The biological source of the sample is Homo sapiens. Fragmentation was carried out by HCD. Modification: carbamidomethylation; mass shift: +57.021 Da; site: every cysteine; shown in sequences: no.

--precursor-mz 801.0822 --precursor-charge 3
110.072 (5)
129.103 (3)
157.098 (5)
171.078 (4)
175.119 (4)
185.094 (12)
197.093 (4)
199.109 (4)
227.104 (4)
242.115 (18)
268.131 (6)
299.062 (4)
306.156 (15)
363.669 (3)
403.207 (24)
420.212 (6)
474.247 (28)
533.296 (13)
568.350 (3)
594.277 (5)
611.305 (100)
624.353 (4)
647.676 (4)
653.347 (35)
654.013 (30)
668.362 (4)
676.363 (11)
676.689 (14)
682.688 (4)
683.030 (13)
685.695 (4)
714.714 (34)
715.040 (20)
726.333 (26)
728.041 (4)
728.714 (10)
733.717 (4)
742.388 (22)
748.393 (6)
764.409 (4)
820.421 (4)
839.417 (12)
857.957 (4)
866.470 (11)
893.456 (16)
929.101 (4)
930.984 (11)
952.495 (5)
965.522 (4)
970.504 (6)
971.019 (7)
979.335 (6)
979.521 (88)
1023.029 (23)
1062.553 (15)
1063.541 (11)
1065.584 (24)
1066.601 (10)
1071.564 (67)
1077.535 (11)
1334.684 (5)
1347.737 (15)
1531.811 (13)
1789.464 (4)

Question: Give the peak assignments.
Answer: 175.119 [y1] | 403.207 [y4] | 474.247 [y5] | 611.305 [y6] | 306.156 [y6++] | 726.333 [y7] | 363.669 [y7++] | 839.417 [y8] | 420.212 [y8++] | 952.495 [y9] | 1065.584 [y10] | 533.296 [y10++] | 1334.684 [y13] | 866.470 [y16++] | 930.984 [y17++] | 979.521 [y18++] | 1023.029 [y19++] | 1071.564 [y20++] | 714.714 [y20+++] | 748.393 [y21+++] | 594.277 [y6-NH3] | 857.957 [y16-NH3++] | 970.504 [y18-H2O++] | 1062.553 [y20-H2O++] | 242.115 [b3-H2O] | 157.098 [internal PS-CO] | 185.094 [internal PS] | 199.109 [internal TP] | 227.104 [internal PE] | 624.353 [internal PEQLR] | 110.072 [H immonium]

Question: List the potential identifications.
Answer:
* ASTPSPEQLRPGDLILDHAGGNR	almost certain